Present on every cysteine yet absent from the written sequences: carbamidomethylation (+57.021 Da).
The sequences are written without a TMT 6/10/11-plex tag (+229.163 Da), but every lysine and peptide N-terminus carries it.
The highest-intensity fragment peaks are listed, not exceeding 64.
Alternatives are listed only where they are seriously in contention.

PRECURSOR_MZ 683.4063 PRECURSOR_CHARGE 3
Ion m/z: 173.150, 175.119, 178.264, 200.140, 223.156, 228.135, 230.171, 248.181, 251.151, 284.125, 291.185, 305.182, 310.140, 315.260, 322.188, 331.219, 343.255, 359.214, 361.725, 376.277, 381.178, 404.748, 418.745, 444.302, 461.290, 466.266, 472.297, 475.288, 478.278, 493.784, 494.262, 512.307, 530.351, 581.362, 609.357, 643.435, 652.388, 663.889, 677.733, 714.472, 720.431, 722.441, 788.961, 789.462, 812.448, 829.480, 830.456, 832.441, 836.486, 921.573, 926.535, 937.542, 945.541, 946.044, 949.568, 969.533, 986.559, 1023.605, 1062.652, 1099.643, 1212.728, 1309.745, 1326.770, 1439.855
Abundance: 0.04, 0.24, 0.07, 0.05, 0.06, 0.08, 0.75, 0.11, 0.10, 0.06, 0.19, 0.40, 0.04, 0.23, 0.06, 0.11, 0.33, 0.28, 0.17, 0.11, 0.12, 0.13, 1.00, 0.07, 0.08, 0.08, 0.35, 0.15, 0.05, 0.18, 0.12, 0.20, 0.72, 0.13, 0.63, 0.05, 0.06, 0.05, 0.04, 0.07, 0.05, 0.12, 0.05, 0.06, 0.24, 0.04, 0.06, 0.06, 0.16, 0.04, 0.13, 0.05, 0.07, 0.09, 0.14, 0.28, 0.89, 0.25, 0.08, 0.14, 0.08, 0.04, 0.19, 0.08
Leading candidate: ELHINIIPNKQDR (50%) or ELHINLIPNKQDR (50%)
Mass alone cannot separate the I and L versions.
Observed mass: 2047.197 Da
Peak identities, assuming the first:
* 418.75 = b5^2
* 986.56 = y6
* 230.17 = cleaved tag
* 609.36 = b3
* 305.18 = b3^2
* 472.30 = b2
* 969.53 = y6-NH3
* 359.21 = b1
* 812.45 = int PNKQD
* 175.12 = y1
* 1326.77 = y9
* 493.78 = y6^2
* 361.73 = b4^2
* 836.49 = b5
* 475.29 = b6^2
* 949.57 = b6
* 1099.64 = y7
* 581.36 = a3
* 722.44 = b4
* 331.22 = a1
* 251.15 = int LH
* 1062.65 = b7
* 228.14 = int IN
* 1439.86 = y10
* 1212.73 = y8
* 444.30 = a2
* 223.16 = int LH-CO
* 789.46 = y11^2 M+1
* 937.54 = b12^2
* 788.96 = y11^2
* 663.89 = y9^2
* 478.28 = int LHIN
* 720.43 = y10^2
* 200.14 = int IN-CO
* 677.73 = precursor-NH3^3
* 1309.75 = y9-NH3
* 921.57 = a6
Probable co-eluting peptide: LPPDAIPGK, charge 2, m/z 683.43; its peaks: y1 376.28, y3 530.35, y4 643.44, b4 652.39, y5 714.47, y8 1023.61

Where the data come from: Material from Cricetulus griseus was analysed. The digesting enzyme was trypsin. Acquired on Orbitrap Fusion Lumos with HCD.